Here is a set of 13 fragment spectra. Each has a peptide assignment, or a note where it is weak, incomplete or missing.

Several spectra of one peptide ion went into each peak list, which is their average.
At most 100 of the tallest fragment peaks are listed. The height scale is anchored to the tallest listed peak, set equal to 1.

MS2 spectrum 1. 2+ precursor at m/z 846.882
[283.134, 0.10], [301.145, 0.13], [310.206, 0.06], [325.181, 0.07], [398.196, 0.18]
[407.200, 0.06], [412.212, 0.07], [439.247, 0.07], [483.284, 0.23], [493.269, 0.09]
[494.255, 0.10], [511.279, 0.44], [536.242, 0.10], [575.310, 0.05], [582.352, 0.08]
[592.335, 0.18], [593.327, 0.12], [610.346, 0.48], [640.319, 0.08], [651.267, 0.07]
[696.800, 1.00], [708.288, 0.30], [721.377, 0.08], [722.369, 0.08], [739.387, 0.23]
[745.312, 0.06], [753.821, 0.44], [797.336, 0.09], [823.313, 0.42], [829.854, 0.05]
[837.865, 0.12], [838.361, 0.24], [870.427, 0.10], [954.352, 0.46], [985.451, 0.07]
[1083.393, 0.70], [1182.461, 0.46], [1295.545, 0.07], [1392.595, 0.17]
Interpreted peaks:
  407.200 y3 +MTR
  536.242 y4 +E
  651.267 y5 +D
  708.288 y6 +G
  823.313 y7 +D
  954.352 y8 +M
  1083.393 y9 +E
  1182.461 y10 +V
  1295.545 y11 +I
  1392.595 y12 +P
  696.800 y12++
  753.821 y13++ +N
  797.336 y14++ +S
  301.145 b3 +VSN
  398.196 b4 +P
  511.279 b5 +I
  610.346 b6 +V
  739.387 b7 +E
  870.427 b8 +M
  985.451 b9 +D
  745.312 y13-NH3++
  283.134 b3-H2O
  493.269 b5-H2O
  494.255 b5-NH3
  592.335 b6-H2O
  721.377 b7-H2O
  483.284 a5
  582.352 a6
  837.865 precursor-H2O++
  838.361 precursor-NH3++
  310.206 internal PIV
  325.181 internal NPI
  412.212 internal SNPI
  439.247 internal PIVE
  722.369 b7-H2O isotope
Best candidate: VSNPIVEMDGDEMTR [99%]
Calculated monoisotopic mass: 1691.7495 Da

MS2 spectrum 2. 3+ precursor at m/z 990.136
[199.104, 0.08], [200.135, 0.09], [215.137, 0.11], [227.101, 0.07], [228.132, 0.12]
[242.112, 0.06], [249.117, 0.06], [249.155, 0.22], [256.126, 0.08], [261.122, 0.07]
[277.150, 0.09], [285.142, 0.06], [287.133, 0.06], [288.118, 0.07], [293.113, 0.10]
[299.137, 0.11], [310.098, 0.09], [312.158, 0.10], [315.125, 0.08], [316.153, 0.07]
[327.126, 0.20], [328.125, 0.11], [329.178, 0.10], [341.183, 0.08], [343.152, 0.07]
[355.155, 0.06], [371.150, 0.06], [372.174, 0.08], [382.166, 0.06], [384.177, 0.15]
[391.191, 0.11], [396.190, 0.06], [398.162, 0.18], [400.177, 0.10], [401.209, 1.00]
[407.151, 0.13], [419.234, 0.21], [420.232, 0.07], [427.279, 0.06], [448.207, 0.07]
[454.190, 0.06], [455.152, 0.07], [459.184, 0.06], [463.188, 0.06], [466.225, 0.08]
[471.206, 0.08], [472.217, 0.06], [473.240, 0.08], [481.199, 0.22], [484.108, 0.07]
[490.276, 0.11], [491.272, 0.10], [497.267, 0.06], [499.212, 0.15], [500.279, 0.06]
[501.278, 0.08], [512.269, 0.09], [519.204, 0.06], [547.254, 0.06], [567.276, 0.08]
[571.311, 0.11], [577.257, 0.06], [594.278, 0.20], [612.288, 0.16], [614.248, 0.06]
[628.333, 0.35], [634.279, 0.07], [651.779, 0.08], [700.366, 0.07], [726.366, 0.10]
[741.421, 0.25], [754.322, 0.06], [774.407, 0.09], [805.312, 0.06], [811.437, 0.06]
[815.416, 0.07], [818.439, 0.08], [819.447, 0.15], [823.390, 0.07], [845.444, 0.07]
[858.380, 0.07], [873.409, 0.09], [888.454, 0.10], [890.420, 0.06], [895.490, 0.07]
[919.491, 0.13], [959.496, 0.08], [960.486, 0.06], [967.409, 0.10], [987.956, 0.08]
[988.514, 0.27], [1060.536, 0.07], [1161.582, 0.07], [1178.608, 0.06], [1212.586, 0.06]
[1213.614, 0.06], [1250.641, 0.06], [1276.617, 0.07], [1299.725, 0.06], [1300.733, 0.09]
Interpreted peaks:
  401.209 y3 +PER
  500.279 y4 +V
  571.311 y5 +A
  628.333 y6 +G
  741.421 y7 +L
  888.454 y8 +M(ox)
  959.496 y9 +A
  1060.536 y10 +T
  1161.582 y11 +T
  1276.617 y12 +D
  277.150 b2 +YI
  823.390 b7
  287.133 y2-NH3
  384.177 y3-NH3
  895.490 y9-CH4SO
  249.155 a2
  228.132 internal GAV
  299.137 internal PSN
  398.162 internal FSY
  400.177 internal PSNT
  499.212 internal TFSY
  547.254 internal PSNTF
  634.279 internal PSNTFS
  960.486 y9 isotope
Best candidate: YIPSNTFSYYDQ(deam)VLDTTAM(ox)LGAVPER [55%] / YIPSN(deam)TFSYYDQVLDTTAM(ox)LGAVPER [35%]
The site of the modification is ambiguous.

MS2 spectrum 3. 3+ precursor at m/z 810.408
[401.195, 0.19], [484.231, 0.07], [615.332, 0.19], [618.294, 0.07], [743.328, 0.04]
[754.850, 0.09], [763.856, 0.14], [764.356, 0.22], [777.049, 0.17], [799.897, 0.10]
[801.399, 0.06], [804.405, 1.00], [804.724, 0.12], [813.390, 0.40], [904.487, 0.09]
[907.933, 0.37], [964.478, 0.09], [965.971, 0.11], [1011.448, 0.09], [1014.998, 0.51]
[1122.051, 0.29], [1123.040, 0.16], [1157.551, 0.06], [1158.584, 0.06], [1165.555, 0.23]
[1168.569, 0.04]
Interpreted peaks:
  804.405 y7
  907.933 y16++
  964.478 y17++ +I
  1014.998 y18++ +T
  1122.051 y20++ +N(deam)V
  1165.555 y21++ +S
  401.195 b4
  615.332 b6 +TI
  801.399 b7 +W
  763.856 b14++
  813.390 b15++ +V
  484.231 b5-H2O
  754.850 b14-H2O++
  804.724 precursor-NH3+++
  764.356 b14++ isotope
Best candidate: VSN(deam)VTIWGNHSTTQVPDFLNAK [90%]
Calculated monoisotopic mass: 2428.2023 Da

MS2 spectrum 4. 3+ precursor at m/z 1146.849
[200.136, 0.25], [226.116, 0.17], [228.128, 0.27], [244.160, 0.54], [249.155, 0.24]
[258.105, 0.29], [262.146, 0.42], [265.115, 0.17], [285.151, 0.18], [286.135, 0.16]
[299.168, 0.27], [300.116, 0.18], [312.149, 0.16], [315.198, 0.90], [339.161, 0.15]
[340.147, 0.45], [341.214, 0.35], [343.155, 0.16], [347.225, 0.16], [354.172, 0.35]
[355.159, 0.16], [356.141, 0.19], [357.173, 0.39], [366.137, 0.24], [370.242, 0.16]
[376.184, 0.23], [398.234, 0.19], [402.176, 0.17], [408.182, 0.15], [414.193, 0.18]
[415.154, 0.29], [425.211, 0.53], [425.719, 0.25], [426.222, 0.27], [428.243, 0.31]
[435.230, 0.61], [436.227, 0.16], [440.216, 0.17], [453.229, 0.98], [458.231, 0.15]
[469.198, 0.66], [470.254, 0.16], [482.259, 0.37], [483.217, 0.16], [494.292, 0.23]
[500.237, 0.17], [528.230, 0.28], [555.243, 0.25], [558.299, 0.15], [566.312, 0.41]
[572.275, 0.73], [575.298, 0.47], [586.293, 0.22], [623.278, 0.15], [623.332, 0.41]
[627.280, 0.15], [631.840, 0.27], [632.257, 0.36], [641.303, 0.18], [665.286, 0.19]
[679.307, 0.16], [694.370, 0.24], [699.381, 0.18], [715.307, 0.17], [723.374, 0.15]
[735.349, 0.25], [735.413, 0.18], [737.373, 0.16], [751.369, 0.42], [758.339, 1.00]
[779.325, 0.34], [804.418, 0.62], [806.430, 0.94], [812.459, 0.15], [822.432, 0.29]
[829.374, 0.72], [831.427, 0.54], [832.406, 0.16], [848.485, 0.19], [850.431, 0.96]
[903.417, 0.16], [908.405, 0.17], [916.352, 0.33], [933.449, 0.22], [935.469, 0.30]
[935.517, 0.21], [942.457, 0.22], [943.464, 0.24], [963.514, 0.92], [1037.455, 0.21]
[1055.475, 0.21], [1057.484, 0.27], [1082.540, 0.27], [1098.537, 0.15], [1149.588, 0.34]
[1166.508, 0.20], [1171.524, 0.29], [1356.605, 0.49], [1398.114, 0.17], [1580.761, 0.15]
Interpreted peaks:
  262.146 y2 +SR
  425.211 y3 +Y
  572.275 y4 +F
  758.339 y6 +GE
  829.374 y7 +A
  942.457 y8 +L
  1057.484 y9 +D
  1171.524 y10 +N
  1356.605 y12 +GQ
  735.349 y13++ +I
  408.182 y3-NH3
  555.243 y4-NH3
  908.405 y16-NH3++
  249.155 a2
  426.222 y3 isotope
  943.464 y8 isotope
Best candidate: YIPQ(deam)Q(deam)DYFSEGLYTFDIGQNDLAGEFYSR [80%] / YIPQQDYFSEGLYTFDIGQ(deam)N(deam)DLAGEFYSR [5%] / something else [15%]
The site of the modification is ambiguous.

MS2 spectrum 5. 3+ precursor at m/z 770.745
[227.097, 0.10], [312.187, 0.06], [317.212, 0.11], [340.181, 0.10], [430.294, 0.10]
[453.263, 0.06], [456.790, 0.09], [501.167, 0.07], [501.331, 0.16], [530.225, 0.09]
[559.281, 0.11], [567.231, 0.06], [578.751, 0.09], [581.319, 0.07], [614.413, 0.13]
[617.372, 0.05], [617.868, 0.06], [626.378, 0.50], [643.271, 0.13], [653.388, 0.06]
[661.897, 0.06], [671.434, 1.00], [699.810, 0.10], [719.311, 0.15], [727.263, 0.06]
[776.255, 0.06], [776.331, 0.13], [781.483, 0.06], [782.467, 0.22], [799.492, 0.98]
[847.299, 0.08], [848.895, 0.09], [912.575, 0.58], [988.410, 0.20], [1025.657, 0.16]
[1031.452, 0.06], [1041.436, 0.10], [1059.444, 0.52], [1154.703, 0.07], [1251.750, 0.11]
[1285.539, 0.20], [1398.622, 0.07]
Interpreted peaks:
  317.212 y3 +AVK
  430.294 y4 +I
  501.331 y5 +A
  614.413 y6 +I
  671.434 y7 +G
  799.492 y8 +Q
  912.575 y9 +I
  456.790 y9++
  1025.657 y10 +I
  1154.703 y11 +E
  1251.750 y12 +P
  626.378 y12++
  661.897 y13++ +A
  559.281 b6
  719.311 b7 +C(cam)
  776.331 b8 +G
  988.410 b10 +PD
  1059.444 b11 +A
  1285.539 b13 +PE
  1398.622 b14 +I
  782.467 y8-NH3
  617.372 y12-H2O++
  617.868 y12-NH3++
  653.388 y13-NH3++
  1041.436 b11-H2O
  1031.452 a11
  227.097 internal PE
  340.181 internal PEI
  453.263 internal PEII
  581.319 internal PEIIQ
Best candidate: VLGASMC(cam)GPDAPEIIQGIAIAVK [99%]
Calculated monoisotopic mass: 2309.2123 Da

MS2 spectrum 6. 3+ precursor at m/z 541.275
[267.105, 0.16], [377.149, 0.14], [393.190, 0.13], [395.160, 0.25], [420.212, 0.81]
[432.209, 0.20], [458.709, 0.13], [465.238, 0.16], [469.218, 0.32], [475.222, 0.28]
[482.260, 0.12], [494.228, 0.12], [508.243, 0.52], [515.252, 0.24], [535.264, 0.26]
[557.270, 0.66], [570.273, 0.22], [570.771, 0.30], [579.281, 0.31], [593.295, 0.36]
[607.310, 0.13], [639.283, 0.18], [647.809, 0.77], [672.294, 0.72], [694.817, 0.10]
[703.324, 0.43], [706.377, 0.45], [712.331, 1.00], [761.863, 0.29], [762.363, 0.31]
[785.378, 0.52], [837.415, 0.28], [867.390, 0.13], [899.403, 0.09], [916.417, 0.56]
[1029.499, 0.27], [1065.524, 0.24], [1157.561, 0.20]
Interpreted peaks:
  420.212 y4
  557.270 y5 +H
  672.294 y6 +D
  785.378 y7 +L
  393.190 y7++
  916.417 y8 +M
  458.709 y8++
  1029.499 y9 +I
  515.252 y9++
  1157.561 y10 +Q
  579.281 y10++
  647.809 y11++ +H
  432.209 y11+++
  712.331 y12++ +E
  475.222 y12+++
  761.863 y13++ +V
  508.243 y13+++
  465.238 b4
  593.295 b5 +Q
  706.377 b6 +I
  837.415 b7 +M
  1065.524 b9 +LD
  570.273 y10-H2O++
  570.771 y10-NH3++
  703.324 y12-H2O++
  535.264 precursor-H2O+++
  267.105 internal EH
  377.149 internal EHQ-H2O
  395.160 internal EHQ
  494.228 internal VEHQ
  762.363 y13++ isotope
Best candidate: VVEHQIMLDHSTGR [99%]
Calculated monoisotopic mass: 1620.8042 Da

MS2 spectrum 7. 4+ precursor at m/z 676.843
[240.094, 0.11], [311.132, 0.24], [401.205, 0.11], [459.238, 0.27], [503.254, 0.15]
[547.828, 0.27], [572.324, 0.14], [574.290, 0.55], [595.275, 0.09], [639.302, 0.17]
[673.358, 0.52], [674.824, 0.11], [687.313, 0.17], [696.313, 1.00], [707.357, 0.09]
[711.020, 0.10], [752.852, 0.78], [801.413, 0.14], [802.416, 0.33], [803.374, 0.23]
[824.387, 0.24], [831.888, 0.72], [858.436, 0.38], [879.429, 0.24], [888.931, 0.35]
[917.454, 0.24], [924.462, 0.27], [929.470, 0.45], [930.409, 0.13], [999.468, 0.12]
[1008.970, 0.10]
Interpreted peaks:
  459.238 y3 +HFR
  572.324 y4 +L
  802.416 y6 +TE
  639.302 y10++
  696.313 y11++ +N
  752.852 y12++ +L
  803.374 y13++ +T
  831.888 y14++ +G
  711.020 y19+++
  503.254 b4
  574.290 b5 +A
  673.358 b6 +V
  801.413 b7 +Q
  858.436 b8 +G
  929.470 b9 +A
  687.313 y11-H2O++
  879.429 y15-H2O++
Best candidate: VFQQAVQGALGTLNSC(cam)LN(deam)TELHFR [95%] / VFQQAVQGALGTLN(deam)SC(cam)LNTELHFR [5%]
The site of the modification is ambiguous.
Calculated monoisotopic mass: 2703.3439 Da

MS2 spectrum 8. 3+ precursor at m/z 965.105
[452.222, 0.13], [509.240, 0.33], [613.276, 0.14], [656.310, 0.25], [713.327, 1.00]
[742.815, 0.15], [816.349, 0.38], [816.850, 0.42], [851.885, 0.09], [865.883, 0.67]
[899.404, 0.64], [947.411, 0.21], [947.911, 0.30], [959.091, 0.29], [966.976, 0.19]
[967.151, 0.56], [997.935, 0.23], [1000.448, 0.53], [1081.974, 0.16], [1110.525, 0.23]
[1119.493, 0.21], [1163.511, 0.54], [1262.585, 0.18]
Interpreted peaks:
  452.222 y4
  509.240 y5 +G
  656.310 y6 +F
  713.327 y7 +G
  899.404 y8 +W
  1000.448 y9 +T
  1163.511 y10 +Y
  1262.585 y11 +V
  1110.525 b11
  613.276 b12++ +D
  742.815 b15++ +SN(deam)G
  816.349 b16++ +F
  865.883 b17++ +V
  947.411 b18++ +Y
  997.935 b19++ +T
  1119.493 b21++ +WG
  1081.974 b20-H2O++
  959.091 precursor-H2O+++
  816.850 b16++ isotope
  947.911 b18++ isotope
Best candidate: VAC(cam)GTNHTVAVDSN(deam)GFVYTWGFGGYGR [90%]
Calculated monoisotopic mass: 2892.2926 Da

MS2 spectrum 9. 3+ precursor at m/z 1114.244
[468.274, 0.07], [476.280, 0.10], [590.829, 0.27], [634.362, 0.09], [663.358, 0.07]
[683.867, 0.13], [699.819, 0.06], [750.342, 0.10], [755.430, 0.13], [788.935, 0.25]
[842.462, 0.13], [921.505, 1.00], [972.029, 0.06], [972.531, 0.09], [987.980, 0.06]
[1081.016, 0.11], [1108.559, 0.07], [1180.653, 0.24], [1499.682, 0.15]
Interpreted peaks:
  755.430 y8
  842.462 y9 +S
  1180.653 y12 +PQL
  590.829 y12++
  683.867 y13++ +W
  788.935 y15++ +PL
  921.505 y18++ +PPA
  972.029 y19++ +T
  468.274 b5
  1499.682 b16
  1108.559 precursor-NH3+++
  476.280 internal PPAPL
  972.531 y19++ isotope
Best candidate: VLSPAPSSDASSNNATPPAPLWPQLSPAGQAALK [60%] / something else [40%]

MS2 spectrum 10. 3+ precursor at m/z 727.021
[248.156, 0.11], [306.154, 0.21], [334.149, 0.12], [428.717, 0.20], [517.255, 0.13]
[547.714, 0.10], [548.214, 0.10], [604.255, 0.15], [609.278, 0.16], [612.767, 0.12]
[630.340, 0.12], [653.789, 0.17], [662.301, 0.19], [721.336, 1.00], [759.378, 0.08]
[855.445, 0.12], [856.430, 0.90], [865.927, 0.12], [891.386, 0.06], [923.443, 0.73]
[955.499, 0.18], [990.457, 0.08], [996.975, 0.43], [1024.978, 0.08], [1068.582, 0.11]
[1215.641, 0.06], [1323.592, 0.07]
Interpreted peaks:
  248.156 y2 +TK
  517.255 y5 +GPN(deam)
  630.340 y6 +L
  759.378 y7 +E
  856.430 y8 +P
  428.717 y8++
  955.499 y9 +V
  1068.582 y10 +I
  1215.641 y11 +F
  865.927 y15++
  923.443 y16++ +D
  996.975 y17++ +F
  334.149 b2 +WF
  612.767 b9++
  1323.592 b10 +V
  662.301 b10++
  547.714 b8-NH3++
  604.255 b9-NH3++
  653.789 b10-NH3++
  306.154 a2
  721.336 precursor-NH3+++
  609.278 internal PELGPN(deam)
  548.214 b8-NH3++ isotope
Best candidate: WFDTNYHFIVPELGPN(deam)TK [99%]
Calculated monoisotopic mass: 2178.0422 Da

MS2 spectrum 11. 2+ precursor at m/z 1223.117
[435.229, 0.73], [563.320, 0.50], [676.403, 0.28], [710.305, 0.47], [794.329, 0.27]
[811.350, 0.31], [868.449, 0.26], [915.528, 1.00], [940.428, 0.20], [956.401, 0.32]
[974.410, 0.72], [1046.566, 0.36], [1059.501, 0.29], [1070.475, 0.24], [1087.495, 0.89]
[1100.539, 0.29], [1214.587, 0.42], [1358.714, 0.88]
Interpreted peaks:
  435.229 y3 +PYR
  563.320 y4 +K
  676.403 y5 +L
  915.528 y8 +PAA
  1046.566 y9 +M
  1358.714 y12 +PSQ
  868.449 y15++ +TYL
  710.305 b6
  811.350 b7 +T
  974.410 b8 +Y
  1087.495 b9 +L
  794.329 b7-NH3
  956.401 b8-H2O
  1070.475 b9-NH3
  1059.501 a9
  1214.587 precursor-NH3++
Best candidate: VFFSNDTYLPSQMPAALKPYR [90%]
Calculated monoisotopic mass: 2444.2199 Da

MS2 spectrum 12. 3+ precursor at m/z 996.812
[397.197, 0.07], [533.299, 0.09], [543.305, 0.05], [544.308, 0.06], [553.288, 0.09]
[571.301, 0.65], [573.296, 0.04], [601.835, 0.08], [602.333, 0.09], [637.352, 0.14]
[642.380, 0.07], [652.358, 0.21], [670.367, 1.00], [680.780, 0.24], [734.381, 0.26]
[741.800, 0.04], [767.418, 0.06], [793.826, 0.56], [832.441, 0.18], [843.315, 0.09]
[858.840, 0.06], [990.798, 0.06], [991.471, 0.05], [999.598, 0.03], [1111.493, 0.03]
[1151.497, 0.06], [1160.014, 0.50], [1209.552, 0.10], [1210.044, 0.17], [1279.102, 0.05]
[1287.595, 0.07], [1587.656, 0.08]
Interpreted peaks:
  843.315 y8
  680.780 y13++
  793.826 y15++ +PE
  1111.493 y22++
  1160.014 y23++ +P
  1209.552 y24++ +V
  1287.595 y26++ +GV
  571.301 b6
  670.367 b7 +V
  767.418 b8 +P
  1151.497 y23-NH3++
  397.197 b4-H2O
  553.288 b6-H2O
  652.358 b7-H2O
  543.305 a6
  642.380 a7
  990.798 precursor-H2O+++
  533.299 internal PPPAVA
  1210.044 y24++ isotope
Best candidate: VDTVGVVPPPAVAAEPEPSYAVHAADN(deam)NNS [20%] / VDTVGVVPPPAVAAEPEPSYAVHAADNN(deam)NS [20%] / VDTVGVVPPPAVAAEPEPSYAVHAADNNN(deam)S [20%] / something else [40%]
The site of the modification is ambiguous.

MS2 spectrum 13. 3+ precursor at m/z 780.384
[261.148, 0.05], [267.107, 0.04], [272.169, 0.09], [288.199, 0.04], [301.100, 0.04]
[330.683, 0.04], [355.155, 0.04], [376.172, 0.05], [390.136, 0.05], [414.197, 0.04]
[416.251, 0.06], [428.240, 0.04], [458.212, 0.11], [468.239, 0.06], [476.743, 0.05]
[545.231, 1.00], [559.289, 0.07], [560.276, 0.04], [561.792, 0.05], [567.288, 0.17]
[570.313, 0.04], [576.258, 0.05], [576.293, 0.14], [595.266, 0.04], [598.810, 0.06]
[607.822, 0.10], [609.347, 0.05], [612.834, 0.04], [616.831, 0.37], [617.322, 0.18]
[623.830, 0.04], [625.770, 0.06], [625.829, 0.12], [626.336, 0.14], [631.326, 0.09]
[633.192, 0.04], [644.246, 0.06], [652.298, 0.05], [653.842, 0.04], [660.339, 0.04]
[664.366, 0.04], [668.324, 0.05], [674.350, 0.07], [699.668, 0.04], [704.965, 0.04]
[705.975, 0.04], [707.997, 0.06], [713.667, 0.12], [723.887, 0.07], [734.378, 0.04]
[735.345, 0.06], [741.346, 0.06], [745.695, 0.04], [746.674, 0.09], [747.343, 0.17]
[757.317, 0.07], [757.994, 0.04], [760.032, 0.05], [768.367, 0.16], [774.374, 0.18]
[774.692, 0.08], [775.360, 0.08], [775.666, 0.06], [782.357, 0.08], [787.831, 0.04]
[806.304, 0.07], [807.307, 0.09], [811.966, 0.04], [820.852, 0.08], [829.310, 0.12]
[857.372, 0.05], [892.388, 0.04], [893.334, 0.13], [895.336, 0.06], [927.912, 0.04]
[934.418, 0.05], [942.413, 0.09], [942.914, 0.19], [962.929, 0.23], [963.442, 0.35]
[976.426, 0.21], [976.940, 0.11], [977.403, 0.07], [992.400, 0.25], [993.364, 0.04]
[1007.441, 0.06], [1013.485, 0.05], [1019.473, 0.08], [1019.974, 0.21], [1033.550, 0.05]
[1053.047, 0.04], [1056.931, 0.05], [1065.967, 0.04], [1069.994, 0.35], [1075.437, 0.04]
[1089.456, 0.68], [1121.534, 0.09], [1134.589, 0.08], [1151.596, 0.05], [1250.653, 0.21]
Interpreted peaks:
  261.148 y2 +NK
  376.172 y3 +N(deam)
  576.258 y5 +EA
  806.304 y7 +DD
  893.334 y8 +S
  992.400 y9 +V
  1089.456 y10 +P
  545.231 y10++
  820.852 y15++
  934.418 y17++ +NI
  962.929 y18++ +G
  1019.473 y19++ +I
  1069.994 y20++ +T
  713.667 y20+++
  747.343 y21+++ +T
  1151.596 b11
  576.293 b11++
  1250.653 b12 +V
  625.829 b12++
  674.350 b13++ +P
  723.887 b14++ +V
  567.288 b11-H2O++
  616.831 b12-H2O++
  617.322 b12-NH3++
  774.374 precursor-H2O+++
  774.692 precursor-NH3+++
  267.107 internal HE
  626.336 b12++ isotope
  963.442 y18++ isotope
Best candidate: VTTIGNIVHESVPVSDDEAN(deam)NK [75%] / VTTIGNIVHESVPVSDDEANN(deam)K [25%]
The site of the modification is ambiguous.

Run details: The sample was taken from Zea mays. Fragmentation = CID.